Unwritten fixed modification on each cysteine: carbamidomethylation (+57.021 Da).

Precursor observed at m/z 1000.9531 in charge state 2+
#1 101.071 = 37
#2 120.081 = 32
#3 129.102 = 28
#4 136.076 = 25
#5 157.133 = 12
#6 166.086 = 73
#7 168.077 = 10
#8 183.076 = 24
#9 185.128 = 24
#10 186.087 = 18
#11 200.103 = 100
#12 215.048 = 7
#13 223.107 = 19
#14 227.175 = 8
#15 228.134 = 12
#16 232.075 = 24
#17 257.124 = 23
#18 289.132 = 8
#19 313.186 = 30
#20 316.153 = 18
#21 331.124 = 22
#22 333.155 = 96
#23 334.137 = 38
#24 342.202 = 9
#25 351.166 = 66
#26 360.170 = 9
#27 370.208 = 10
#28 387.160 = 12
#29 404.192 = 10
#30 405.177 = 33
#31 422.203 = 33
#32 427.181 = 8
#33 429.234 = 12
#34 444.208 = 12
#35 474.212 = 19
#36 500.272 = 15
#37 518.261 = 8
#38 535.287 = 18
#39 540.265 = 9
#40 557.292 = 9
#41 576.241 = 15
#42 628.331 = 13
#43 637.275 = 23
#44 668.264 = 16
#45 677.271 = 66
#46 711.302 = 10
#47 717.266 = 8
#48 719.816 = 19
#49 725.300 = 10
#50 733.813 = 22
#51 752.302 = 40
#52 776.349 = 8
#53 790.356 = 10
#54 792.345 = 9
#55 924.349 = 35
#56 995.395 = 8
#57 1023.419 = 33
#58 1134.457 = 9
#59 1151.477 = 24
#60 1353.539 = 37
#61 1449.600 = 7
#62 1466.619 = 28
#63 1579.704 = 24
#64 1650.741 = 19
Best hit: ACKNYDGDVQSDILAQGF (prob. 0.99)
Chemical formula: C85H129N23O31S; Calculated mass: 1999.8946 Da; Precursor error: -1.5 ppm; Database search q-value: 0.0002; Protein's organism: Homo sapiens; Residues whose order the peaks leave open: A1-C2, G7-D8, S11-D12
Peak annotations:
#1 101.071 = 37 = imm Q
#2 120.081 = 32 = imm F
#3 129.102 = 28 = ?
#4 136.076 = 25 = imm Y
#5 157.133 = 12 = internal-LA-CO
#6 166.086 = 73 = y1
#7 168.077 = 10 = ?
#8 183.076 = 24 = ?
#9 185.128 = 24 = internal-LA
#10 186.087 = 18 = internal-QG
#11 200.103 = 100 = internal-AQ
#12 215.048 = 7 = ?
#13 223.107 = 19 = y2
#14 227.175 = 8 = internal-IL
#15 228.134 = 12 = internal-VQ
#16 232.075 = 24 = b2
#17 257.124 = 23 = internal-AQG
#18 289.132 = 8 = internal-CK
#19 313.186 = 30 = internal-LAQ
#20 316.153 = 18 = ?
#21 331.124 = 22 = internal-QSD
#22 333.155 = 96 = y3-H2O
#23 334.137 = 38 = y3-NH3
#24 342.202 = 9 = internal-DIL
#25 351.166 = 66 = y3
#26 360.170 = 9 = b3
#27 370.208 = 10 = internal-LAQG
#28 387.160 = 12 = ?
#29 404.192 = 10 = y4-H2O
#30 405.177 = 33 = y4-NH3
#31 422.203 = 33 = y4
#32 427.181 = 8 = ?
#33 429.234 = 12 = internal-SDIL
#34 444.208 = 12 = internal-QSDI
#35 474.212 = 19 = b4
#36 500.272 = 15 = ?
#37 518.261 = 8 = y5-NH3
#38 535.287 = 18 = y5
#39 540.265 = 9 = ?
#40 557.292 = 9 = ?
#41 576.241 = 15 = b10++
#42 628.331 = 13 = ?
#43 637.275 = 23 = b5
#44 668.264 = 16 = b12-H2O++
#45 677.271 = 66 = b12++
#46 711.302 = 10 = ?
#47 717.266 = 8 = ?
#48 719.816 = 19 = ?
#49 725.300 = 10 = b13-NH3++
#50 733.813 = 22 = b13++
#51 752.302 = 40 = b6
#52 776.349 = 8 = ?
#53 790.356 = 10 = b14++
#54 792.345 = 9 = ?
#55 924.349 = 35 = b8
#56 995.395 = 8 = ?
#57 1023.419 = 33 = b9
#58 1134.457 = 9 = b10-NH3
#59 1151.477 = 24 = b10
#60 1353.539 = 37 = b12
#61 1449.600 = 7 = b13-NH3
#62 1466.619 = 28 = b13
#63 1579.704 = 24 = b14
#64 1650.741 = 19 = b15

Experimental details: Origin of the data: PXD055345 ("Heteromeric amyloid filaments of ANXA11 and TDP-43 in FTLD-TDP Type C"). Taxonomy: Homo sapiens. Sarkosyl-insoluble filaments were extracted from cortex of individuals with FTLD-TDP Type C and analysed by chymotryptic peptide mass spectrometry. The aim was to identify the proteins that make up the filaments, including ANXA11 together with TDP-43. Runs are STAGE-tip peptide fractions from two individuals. Recorded for this sample: material: prefrontal cortex, sarkosyl-insoluble filament extract; clinical group: FTLD-TDP type C; extract: sarkosyl-insoluble, chymotrypsin digest; fraction: 2. Proteolysis: chymotrypsin. Instrument: Q Exactive Plus; fragmentation: HCD.